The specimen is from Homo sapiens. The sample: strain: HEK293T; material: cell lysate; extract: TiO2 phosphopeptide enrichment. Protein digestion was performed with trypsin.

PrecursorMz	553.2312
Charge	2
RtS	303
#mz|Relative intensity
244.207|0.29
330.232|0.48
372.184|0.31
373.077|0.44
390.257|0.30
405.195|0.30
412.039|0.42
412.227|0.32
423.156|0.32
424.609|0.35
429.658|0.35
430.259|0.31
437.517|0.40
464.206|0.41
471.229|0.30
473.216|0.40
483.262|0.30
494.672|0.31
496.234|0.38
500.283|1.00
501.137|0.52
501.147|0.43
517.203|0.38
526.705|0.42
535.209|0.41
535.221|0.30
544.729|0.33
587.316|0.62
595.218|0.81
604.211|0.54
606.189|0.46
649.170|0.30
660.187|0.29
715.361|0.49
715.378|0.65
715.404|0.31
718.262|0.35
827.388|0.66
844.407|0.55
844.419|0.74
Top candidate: KATQASQEY(ph)
Confidence: 99%
Other contenders: none found
Elemental formula: C43H69N12O20P | Monoisotopic mass: 1104.4489 Da | Precursor mass error: -0.9 ppm | Source protein: Histone H2AX (H2AX, P16104) | Location: 135-143 | Taxon: Homo sapiens | Residues the ladder does not order: K1-A5
Explained peaks: 606.189 y4, 500.283 b5, 587.316 b6, 715.378 b7, 844.419 b8, 373.077 y2-H2O, 501.137 y3-H2O, 660.187 y5-NH3, 483.262 b5-NH3, 827.388 b8-NH3, 544.729 prec-NH3^2+